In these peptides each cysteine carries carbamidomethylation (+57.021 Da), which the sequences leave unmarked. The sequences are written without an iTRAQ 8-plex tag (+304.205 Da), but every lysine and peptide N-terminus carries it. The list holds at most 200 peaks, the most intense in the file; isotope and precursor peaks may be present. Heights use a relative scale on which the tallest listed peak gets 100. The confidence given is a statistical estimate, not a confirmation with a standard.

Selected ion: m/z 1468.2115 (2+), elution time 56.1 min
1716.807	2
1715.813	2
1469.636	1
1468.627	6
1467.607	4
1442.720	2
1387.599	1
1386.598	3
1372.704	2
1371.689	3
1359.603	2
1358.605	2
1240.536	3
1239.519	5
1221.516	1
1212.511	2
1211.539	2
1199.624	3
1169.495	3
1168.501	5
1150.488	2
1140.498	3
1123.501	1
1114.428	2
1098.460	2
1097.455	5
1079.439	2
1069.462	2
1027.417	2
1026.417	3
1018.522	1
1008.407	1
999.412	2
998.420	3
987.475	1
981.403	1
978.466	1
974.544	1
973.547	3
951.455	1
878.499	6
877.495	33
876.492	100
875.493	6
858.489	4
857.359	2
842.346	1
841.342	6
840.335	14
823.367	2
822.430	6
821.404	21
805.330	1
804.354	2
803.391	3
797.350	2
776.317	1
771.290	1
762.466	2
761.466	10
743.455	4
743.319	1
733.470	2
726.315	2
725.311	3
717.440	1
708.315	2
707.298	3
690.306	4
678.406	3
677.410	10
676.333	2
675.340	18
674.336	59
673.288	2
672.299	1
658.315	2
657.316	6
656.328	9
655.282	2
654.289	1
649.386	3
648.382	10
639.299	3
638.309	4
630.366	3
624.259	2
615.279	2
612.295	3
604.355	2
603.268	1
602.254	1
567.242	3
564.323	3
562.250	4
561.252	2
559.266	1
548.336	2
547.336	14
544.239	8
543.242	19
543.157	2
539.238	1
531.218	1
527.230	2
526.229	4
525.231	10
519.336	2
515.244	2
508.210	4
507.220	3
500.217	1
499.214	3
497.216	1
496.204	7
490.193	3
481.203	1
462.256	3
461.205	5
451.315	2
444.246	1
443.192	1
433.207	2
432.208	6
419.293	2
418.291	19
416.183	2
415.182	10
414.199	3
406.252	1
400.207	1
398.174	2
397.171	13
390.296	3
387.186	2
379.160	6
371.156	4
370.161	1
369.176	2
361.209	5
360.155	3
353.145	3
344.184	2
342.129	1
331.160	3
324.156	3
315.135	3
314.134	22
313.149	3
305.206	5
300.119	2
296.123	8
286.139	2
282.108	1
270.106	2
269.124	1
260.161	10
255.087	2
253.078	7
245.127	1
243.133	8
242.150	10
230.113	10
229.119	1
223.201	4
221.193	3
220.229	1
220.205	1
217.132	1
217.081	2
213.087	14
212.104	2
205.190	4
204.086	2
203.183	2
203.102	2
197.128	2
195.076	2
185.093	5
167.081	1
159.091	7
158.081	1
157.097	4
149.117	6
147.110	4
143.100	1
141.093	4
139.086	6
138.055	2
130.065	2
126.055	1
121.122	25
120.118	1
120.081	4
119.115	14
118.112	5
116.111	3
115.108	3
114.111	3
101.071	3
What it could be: {"LETLDPPEGDAGTDWAAAFPDTTQL": "99%"}
Formula: C123[13C]7H195N30[15N]O46; Monoisotopic mass: 2934.4078 Da; Mass error: +0.2 ppm; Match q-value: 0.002; Neutral mass: 2934.408 Da; Peptide ends: one end was not made by the enzyme; Order not shown by the fragments: P7-E8, G9-D10, G12-D14, W15-A18, P20-D21, Q24-L25
Fragment matches: [(101.071, "immonium Q"), (114.111, "reporter"), (115.108, "reporter"), (116.111, "reporter"), (118.112, "reporter"), (119.115, "reporter"), (120.118, "reporter"), (121.122, "reporter"), (159.091, "immonium W"), (185.093, "int(DP-CO)"), (203.102, "int(TT)"), (212.104, "int(TQ-H2O)"), (213.087, "int(DP)"), (217.081, "int(TD)"), (217.132, "int(FP-CO)"), (229.119, "int(LD)"), (230.113, "int(TQ)"), (242.150, "y2-H2O"), (243.133, "y2-NH3"), (245.127, "int(FP)"), (260.161, "y2"), (296.123, "int(PDT-H2O)"), (313.149, "int(TTQ-H2O)"), (314.134, "int(PDT)"), (315.135, "int(PDT) isotope"), (324.156, "int(PPE)"), (331.160, "int(TTQ)"), (344.184, "y3-NH3"), (360.155, "int(FPD)"), (361.209, "y3"), (390.296, "a1"), (415.182, "int(PDTT)"), (416.183, "int(PDTT) isotope"), (418.291, "b1"), (419.293, "b1 isotope"), (444.246, "y4-H2O"), (462.256, "y4"), (496.204, "int(PPEGD)"), (519.336, "a2"), (543.242, "int(PDTTQ)"), (547.336, "b2"), (548.336, "b2 isotope"), (559.266, "y5-H2O"), (567.242, "int(PPEGDA)"), (630.366, "b3-H2O"), (648.382, "b3"), (649.386, "b3 isotope"), (656.328, "y6-H2O"), (657.316, "y6-NH3"), (658.315, "y6-NH3 isotope"), (674.336, "y6"), (675.340, "y6 isotope"), (733.470, "a4"), (743.455, "b4-H2O"), (761.466, "b4"), (762.466, "b4 isotope"), (803.391, "y7-H2O"), (821.404, "y7"), (858.489, "b5-H2O"), (876.492, "b5"), (877.495, "b5 isotope"), (878.499, "b5 2nd isotope"), (973.547, "b6"), (974.544, "b6 isotope"), (1199.624, "b8"), (1371.689, "b10"), (1372.704, "b10 isotope"), (1442.720, "b11"), (1715.813, "b14"), (1716.807, "b14 isotope")]

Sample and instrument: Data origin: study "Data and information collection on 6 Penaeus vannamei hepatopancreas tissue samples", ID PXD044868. This one is from Penaeus vannamei. Experimental condition: material: hepatopancreas; treatment: white spot syndrome virus infection; time: 12 h post infection. The peptides come from proteins digested with trypsin. Instrument | Q Exactive HF.